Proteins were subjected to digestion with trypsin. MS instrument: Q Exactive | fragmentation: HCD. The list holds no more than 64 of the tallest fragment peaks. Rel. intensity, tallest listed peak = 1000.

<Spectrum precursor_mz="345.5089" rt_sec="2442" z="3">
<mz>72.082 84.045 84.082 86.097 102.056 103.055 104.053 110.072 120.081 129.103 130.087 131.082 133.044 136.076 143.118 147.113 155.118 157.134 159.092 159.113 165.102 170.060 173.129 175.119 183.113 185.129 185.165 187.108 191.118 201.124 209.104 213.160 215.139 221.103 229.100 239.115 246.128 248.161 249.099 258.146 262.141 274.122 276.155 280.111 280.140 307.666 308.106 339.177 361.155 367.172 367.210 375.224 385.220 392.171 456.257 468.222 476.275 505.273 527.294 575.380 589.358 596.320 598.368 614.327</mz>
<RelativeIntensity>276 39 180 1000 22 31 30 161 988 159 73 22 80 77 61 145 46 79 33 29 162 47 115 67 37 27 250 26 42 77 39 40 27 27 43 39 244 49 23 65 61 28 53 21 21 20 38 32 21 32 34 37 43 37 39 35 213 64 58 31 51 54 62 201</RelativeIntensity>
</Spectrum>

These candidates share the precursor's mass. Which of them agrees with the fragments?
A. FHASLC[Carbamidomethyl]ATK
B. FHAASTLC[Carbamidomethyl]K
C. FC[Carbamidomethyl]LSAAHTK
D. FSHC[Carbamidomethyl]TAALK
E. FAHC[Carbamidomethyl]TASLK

C
Tally of matched b and y ions: 2 for A, 1 for B, 8 for C, 1 for D and 1 for E.

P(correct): 99%
Assignments:
* 84.082 = imm. K-NH3
* 86.097 = imm. L/I
* 110.072 = imm. H
* 120.081 = imm. F
* 129.103 = y1-H2O
* 130.087 = y1-NH3
* 133.044 = imm. C(cam)
* 147.113 = y1
* 173.129 = LS-CO internal
* 183.113 = LS-H2O internal
* 201.124 = LS internal
* 209.104 = AH internal
* 221.103 = HT-H2O internal
* 239.115 = HT internal
* 246.128 = C[Carbamidomethyl]L-CO internal
* 248.161 = y2
* 274.122 = C[Carbamidomethyl]L internal
* 280.111 = a2
* 280.140 = AAH internal
* 307.666 = y6++
* 308.106 = b2
* 361.155 = C[Carbamidomethyl]LS internal
* 367.172 = SAAH internal
* 367.210 = y3-H2O
* 385.220 = y3
* 456.257 = y4
* 527.294 = y5
* 596.320 = y6-H2O
* 614.327 = y6